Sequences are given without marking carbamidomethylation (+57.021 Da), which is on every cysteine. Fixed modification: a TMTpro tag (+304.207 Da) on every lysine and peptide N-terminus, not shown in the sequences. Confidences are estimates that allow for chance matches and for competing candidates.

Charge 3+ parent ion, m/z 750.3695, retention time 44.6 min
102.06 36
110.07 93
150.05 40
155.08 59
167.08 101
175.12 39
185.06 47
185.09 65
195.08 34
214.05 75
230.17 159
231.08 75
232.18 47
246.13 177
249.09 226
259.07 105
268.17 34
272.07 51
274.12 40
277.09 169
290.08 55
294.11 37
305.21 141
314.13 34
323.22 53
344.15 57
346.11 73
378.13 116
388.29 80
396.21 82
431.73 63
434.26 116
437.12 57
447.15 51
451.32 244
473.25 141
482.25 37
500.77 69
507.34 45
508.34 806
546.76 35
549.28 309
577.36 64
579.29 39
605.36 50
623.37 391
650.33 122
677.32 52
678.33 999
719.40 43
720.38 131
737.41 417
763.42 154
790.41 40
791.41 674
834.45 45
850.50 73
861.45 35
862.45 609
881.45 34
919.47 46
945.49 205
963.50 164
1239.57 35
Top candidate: EDEIATM(ox)ECINN(deam)GK (0.99)
Chemical formula: C80[13C]14H155N19[15N]4O35S2 | Monoisotopic mass: 2248.0848 Da | Error: +0.8 ppm | Intensity explained: 78% | Bonds covered: 12 of 13 | Order taken from the database: M7-E8
Peaks accounted for:
immonium E	102.06
int TM(ox)-H2O	231.08
int CI-CO	246.13
int TM(ox)	249.09
int M(ox)E-H2O	259.07
int EC-H2O	272.07
int CI	274.12
int M(ox)E	277.09
int EC	290.08
cleaved tag	305.21
int TM(ox)E	378.13
b1	434.26
int M(ox)EC	437.12
y1	451.32
y2	508.34
b2	549.28
y3-H2O	605.36
y3	623.37
a3	650.33
b3	678.33
y4-H2O	719.40
y4-NH3	720.38
y4	737.41
a4	763.42
b4	791.41
a5	834.45
y5	850.50
b5	862.45
b6-H2O	945.49
b6	963.50
b8	1239.57

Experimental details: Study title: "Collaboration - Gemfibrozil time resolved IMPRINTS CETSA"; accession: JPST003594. The sample analysed here came from Homo sapiens. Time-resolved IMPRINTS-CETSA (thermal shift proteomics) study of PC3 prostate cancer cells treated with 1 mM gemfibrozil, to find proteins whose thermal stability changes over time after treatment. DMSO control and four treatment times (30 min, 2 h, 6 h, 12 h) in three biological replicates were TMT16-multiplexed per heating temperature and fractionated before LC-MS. The sample: strain: PC3; fraction: 18. Protease used: trypsin. How were the spectra acquired? On Q Exactive, using HCD.